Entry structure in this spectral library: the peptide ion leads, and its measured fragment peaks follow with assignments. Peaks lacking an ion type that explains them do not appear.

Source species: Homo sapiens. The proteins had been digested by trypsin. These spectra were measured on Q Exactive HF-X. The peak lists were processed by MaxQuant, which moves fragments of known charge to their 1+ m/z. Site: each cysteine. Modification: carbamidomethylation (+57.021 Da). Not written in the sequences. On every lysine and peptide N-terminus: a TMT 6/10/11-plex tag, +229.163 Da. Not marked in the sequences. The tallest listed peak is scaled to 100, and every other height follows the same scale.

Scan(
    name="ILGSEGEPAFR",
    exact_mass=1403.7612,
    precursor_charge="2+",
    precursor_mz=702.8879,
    msms=[
    (102.055,6,"Imm-E"),
    (112.087,4,"Imm-R-NH3"),
    (120.081,10,"Imm-F"),
    (158.092,9,"y1-NH3"),
    (175.119,39,"y1"),
    (230.170,100,"cleaved tag"),
    (305.161,6,"y2-NH3"),
    (315.259,18,"a1"),
    (343.254,24,"b1"),
    (456.337,8,"b2"),
    (473.251,10,"y4-NH3"),
    (490.277,31,"y4"),
    (676.340,9,"y6"),
    (729.435,5,"b5"),
    (786.456,6,"b6"),
    (887.503,6,"a7"),
    (915.498,19,"b7"),
    (949.437,10,"y9"),
    (1062.520,19,"y10"),
    (1404.764,62,"p")
]
)
How sure: near certain, 99%